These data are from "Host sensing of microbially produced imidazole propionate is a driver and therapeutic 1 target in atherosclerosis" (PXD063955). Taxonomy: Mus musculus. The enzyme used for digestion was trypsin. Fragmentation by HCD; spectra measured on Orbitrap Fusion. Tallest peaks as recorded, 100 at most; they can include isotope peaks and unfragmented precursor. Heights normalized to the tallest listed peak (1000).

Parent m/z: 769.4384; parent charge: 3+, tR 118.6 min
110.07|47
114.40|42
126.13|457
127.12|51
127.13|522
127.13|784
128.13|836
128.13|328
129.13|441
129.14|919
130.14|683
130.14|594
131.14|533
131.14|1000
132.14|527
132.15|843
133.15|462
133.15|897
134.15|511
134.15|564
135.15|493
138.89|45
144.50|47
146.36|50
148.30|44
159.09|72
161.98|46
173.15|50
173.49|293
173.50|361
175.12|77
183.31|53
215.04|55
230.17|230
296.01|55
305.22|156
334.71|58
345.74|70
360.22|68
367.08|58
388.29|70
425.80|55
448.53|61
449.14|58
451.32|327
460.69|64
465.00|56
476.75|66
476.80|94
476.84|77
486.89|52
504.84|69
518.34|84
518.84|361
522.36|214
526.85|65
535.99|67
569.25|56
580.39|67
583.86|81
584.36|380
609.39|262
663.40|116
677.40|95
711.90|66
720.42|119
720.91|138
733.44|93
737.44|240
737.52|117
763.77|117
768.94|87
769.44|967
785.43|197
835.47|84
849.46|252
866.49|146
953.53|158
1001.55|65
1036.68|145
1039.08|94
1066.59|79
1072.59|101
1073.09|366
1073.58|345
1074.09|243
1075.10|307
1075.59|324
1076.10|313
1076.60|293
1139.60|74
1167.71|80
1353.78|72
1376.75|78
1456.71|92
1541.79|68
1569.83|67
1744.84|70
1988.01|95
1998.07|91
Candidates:
1) (+304.21)-K(+304.21)LGEMWSEQSAK(+304.21) | almost certain
Mods: a TMTpro tag on the N-terminus, a TMTpro tag on K1 and a TMTpro tag on K12
Chemical formula: C84[13C]21H171N19[15N]6O29S
Calculated monoisotopic mass: 2305.2922 Da
Mass error: +0.5 ppm
Explained intensity: 72%
Bond coverage: 10 of 11
Source protein: High mobility group protein B2 (Hmgb2, P30681)
Position in protein: 128-139
Protein's organism: Mus musculus
Measured neutral mass: 2305.293 Da
Order not fixed by the main ion series: G3-E4
Labelled peaks: 451.32 y1 | 522.36 y2 | 609.39 y3 | 866.49 y5 | 953.53 y6 | 1139.60 y7 | 1456.71 y10 | 737.52 b1 | 425.80 b2 2+ | 1036.68 b4 | 518.84 b4 2+ | 1167.71 b5 | 584.36 b5 2+ | 1353.78 b6 | 677.40 b6 2+ | 720.91 b7 2+ | 785.43 b8 2+ | 849.46 b9 2+ | 720.42 y4-NH3 | 360.22 y4-H2O 2+ | 711.90 b7-H2O 2+ | 763.77 precursor-NH3 3+ | 769.44 precursor 3+ | 159.09 imm. W | 305.22 cleaved tag | 126.13 tag reporter | 127.12 tag reporter | 127.13 tag reporter | 127.13 tag reporter | 128.13 tag reporter | 128.13 tag reporter | 129.13 tag reporter | 129.14 tag reporter | 130.14 tag reporter | 130.14 tag reporter | 131.14 tag reporter | 131.14 tag reporter | 132.14 tag reporter | 132.15 tag reporter | 133.15 tag reporter | 133.15 tag reporter | 134.15 tag reporter | 134.15 tag reporter | 135.15 tag reporter